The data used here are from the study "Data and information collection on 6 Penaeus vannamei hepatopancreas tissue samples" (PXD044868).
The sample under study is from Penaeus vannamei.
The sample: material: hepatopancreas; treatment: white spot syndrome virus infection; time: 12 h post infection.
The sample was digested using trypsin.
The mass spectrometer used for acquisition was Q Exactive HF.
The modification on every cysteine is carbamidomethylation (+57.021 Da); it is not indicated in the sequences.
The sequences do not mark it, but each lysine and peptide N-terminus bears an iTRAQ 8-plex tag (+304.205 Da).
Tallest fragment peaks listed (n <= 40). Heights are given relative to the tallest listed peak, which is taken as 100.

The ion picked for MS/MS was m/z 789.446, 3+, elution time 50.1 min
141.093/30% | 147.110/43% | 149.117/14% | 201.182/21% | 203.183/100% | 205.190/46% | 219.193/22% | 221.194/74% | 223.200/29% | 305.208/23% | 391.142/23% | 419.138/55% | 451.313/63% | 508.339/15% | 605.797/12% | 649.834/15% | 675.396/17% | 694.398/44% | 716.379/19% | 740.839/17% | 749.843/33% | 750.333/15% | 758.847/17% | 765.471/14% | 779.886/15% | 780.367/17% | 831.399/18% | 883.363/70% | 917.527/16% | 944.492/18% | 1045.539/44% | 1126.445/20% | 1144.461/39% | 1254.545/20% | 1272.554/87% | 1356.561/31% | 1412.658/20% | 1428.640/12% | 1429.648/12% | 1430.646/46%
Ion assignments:
y1 +K 451.313
y4 +SNL 765.471
b3 +EIQ 675.396
b5 +IE 917.527
Rank 1: EIQIEQQISEVSNLK [strong, 90%]
PTMs: only the fixed ones
Intensity explained: 9%
Bond coverage: 4 of 14
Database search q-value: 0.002
Protein match: Putative ribosome-binding protein 1-like isoform X11 (C7M84_012482, A0A423UA04)
Species: Penaeus vannamei